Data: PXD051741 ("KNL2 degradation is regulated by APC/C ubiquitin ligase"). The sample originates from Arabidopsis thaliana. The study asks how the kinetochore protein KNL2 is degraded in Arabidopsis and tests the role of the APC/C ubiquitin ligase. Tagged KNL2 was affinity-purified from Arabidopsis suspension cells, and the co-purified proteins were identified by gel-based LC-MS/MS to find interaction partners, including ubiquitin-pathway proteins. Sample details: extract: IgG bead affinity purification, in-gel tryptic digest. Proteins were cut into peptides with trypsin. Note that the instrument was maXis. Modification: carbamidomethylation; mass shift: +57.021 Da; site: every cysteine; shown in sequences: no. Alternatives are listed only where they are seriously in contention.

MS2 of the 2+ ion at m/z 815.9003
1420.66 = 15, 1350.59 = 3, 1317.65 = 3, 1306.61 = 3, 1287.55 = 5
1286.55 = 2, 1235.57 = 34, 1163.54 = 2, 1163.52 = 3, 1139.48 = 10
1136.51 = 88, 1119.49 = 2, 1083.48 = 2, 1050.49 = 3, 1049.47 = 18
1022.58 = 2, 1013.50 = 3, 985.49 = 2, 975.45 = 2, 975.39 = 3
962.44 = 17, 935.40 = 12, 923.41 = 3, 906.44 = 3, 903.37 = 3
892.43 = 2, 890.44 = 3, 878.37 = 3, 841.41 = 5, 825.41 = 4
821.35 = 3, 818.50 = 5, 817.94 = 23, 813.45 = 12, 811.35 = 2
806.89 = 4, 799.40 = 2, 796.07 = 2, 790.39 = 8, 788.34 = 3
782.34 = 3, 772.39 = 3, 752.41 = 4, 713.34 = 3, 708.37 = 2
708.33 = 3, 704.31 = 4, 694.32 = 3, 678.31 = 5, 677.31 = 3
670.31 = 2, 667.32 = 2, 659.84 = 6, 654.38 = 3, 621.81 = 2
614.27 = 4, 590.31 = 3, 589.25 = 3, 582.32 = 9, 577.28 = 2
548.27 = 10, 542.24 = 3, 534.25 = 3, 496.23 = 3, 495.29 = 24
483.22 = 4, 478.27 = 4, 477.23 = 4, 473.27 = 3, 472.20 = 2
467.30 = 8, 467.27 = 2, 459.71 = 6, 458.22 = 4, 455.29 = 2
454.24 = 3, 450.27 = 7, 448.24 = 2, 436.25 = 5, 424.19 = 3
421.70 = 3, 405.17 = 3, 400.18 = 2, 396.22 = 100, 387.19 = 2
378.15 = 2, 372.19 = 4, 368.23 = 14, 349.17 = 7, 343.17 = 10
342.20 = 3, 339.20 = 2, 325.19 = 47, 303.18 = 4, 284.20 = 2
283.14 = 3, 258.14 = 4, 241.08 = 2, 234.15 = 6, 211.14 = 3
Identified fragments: {"234.15": "y2 +SK", "349.17": "y3 +D", "477.23": "y4 +Q", "548.27": "y5 +A", "677.31": "y6 +E", "790.39": "y7 +L", "962.44": "y9 +GD", "1049.47": "y10 +S", "1136.51": "y11 +S", "1235.57": "y12 +V", "1306.61": "y13 +A", "1420.66": "y14 +N", "211.14": "b2 +(+26.02)-LA", "325.19": "b3 +N", "396.22": "b4 +A", "495.29": "b5 +V", "582.32": "b6 +S", "841.41": "b9 +SGD", "772.39": "y7-H2O", "1119.49": "y11-NH3", "478.27": "b5-NH3", "708.37": "b8-H2O", "368.23": "a4", "467.30": "a5", "806.89": "precursor-H2O 2+", "258.14": "int AVS", "372.19": "int NAVS"}
Candidate: (+26.02)-LANAVSSGDLEAQDSK [90%]
Modifications: an acetaldehyde adduct on the N-terminus; Theoretical neutral mass: 1629.7846 Da; Matched intensity: 62%; Bond coverage: 12 of 15; Precursor neutral mass: 1629.786 Da; Residues whose order the peaks leave open: L1-A2, G8-D9, S15-K16